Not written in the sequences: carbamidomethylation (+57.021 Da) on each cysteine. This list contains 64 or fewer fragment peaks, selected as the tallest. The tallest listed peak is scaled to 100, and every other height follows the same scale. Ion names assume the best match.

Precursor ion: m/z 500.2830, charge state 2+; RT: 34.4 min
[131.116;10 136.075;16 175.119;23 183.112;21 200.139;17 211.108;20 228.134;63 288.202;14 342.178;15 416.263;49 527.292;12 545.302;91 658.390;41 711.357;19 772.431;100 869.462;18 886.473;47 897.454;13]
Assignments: 175.119 [y1 +R], 288.202 [y2 +L], 416.263 [y3 +Q], 545.302 [y4 +E], 658.390 [y5 +L], 772.431 [y6 +N], 886.473 [y7 +N], 228.134 [b2 +LN], 342.178 [b3 +N], 527.292 [y4-H2O], 211.108 [b2-NH3], 200.139 [a2]
Peptide matches: {"LNNLEQLR": "99%"}
Calculated monoisotopic mass: 998.5509 Da; Error: +0.6 ppm; Explained intensity: 84%; Bonds covered: 7 of 7; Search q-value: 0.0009; Neutral mass: 998.551 Da; Residues whose order the peaks leave open: none

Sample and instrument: Recorded for this sample: organism: Medusavirus; material: purified virus particles; extract: whole virion proteins, tryptic digest; genome: AP018495. The digest was prepared with trypsin. Instrument of acquisition: Q Exactive Plus.